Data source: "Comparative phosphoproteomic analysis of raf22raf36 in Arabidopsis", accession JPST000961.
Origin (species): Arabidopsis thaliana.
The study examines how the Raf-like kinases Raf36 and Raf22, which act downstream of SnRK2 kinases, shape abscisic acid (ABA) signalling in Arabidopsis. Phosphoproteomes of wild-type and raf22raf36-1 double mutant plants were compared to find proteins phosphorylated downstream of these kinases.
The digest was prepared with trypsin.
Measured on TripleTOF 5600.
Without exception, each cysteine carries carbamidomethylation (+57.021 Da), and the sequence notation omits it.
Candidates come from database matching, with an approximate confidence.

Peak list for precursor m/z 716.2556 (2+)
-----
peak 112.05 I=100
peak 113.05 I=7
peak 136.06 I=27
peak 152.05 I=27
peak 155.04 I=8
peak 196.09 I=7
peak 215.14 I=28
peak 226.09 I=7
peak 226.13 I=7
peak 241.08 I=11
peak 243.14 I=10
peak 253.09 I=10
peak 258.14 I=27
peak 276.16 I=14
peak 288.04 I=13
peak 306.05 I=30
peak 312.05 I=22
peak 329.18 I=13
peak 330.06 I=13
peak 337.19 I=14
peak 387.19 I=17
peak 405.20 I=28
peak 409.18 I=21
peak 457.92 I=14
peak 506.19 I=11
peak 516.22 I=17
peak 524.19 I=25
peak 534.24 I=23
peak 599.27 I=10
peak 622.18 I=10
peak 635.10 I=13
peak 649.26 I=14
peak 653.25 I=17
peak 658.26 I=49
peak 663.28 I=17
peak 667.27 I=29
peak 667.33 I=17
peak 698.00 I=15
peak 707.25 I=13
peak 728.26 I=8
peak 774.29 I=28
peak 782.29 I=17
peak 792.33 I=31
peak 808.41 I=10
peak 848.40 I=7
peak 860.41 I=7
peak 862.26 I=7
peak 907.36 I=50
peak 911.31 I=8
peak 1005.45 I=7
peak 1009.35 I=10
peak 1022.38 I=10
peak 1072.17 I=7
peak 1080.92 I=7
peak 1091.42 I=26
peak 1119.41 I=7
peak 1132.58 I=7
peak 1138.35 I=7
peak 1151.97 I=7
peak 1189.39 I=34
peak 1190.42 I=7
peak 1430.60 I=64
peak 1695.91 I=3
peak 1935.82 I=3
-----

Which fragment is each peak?
215.14 a2+
258.14 y2-H2O+
387.19 y3-H2O+
405.20 y3+
534.24 y4+
622.18 b5-H2O+
663.28 y5+
667.27 parent-H3PO4++
707.25 parent-H2O++
792.33 y6+
907.36 y7+
1022.38 y8+
1091.42 y9-H3PO4+
1138.35 b9-H2O+
1189.39 y9+

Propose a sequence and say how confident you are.
EIS(ph)DDEEEEEK (confidence 0.99)